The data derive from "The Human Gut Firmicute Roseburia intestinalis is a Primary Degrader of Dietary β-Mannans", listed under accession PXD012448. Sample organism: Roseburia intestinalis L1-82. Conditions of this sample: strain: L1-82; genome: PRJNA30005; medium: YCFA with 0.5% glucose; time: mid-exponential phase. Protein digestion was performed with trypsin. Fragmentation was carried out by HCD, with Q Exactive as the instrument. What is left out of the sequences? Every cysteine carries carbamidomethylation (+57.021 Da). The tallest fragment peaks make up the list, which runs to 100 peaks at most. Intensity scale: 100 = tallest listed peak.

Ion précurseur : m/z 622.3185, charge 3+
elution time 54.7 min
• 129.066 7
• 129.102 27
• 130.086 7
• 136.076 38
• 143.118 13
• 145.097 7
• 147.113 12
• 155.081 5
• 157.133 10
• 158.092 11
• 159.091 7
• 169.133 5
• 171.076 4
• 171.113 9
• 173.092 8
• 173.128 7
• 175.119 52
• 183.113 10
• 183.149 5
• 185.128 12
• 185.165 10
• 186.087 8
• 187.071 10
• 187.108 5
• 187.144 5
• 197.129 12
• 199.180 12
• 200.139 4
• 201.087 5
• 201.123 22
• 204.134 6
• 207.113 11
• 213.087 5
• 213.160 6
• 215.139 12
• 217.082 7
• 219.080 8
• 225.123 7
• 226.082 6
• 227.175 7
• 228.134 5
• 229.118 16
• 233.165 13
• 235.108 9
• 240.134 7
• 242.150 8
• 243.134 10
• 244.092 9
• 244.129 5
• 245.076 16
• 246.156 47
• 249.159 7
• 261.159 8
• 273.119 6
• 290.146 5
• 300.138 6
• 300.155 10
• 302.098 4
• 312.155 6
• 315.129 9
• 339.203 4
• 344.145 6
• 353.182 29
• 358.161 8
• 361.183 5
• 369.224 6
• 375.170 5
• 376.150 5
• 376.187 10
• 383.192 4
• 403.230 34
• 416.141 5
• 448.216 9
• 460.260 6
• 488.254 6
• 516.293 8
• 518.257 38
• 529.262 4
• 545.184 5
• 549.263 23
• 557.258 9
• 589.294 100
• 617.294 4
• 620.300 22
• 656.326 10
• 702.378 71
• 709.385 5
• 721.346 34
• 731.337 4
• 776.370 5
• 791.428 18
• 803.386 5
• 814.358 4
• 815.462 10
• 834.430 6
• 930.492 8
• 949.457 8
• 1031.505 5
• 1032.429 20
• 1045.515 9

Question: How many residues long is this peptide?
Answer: The peptide has 18 residues.

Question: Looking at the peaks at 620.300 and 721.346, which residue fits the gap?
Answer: With a residue mass of 101.048, threonine (T) matches the gap of 101.046.

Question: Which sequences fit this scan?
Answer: AGADELVFLDITATSDAR
Est. probability: 0.99
Could also be: n/a

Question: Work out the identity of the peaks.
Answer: y13-H2O++ 702.378, y1+ 175.119, y2+ 246.156, y7+ 721.346, y5+ 549.263, y6+ 620.300, y1-NH3+ 158.092, FLD internal 376.187, b7+ 656.326, b4+ 315.129, b6+ 557.258, y4+ 448.216, GAD internal 244.092, y10-NH3+ 1045.515, DEL internal 358.161, y9+ 949.457, b2+ 129.066, y8+ 834.430, y3+ 361.183, b8+ 803.386, b10+ 1031.505, a6+ 529.262

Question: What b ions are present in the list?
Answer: b2, b4, b6, b7, b8 and b10.

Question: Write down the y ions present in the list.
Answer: y1, y2, y3, y4, y5, y6, y7, y8 and y9.

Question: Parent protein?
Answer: Imidazole glycerol phosphate synthase subunit HisF (hisF, C7G6V6), residues 42 to 59.

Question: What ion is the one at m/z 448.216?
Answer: m/z: 448.216 | Ion: y4+ | Description: the last 4 residues (SDAR), charge 1+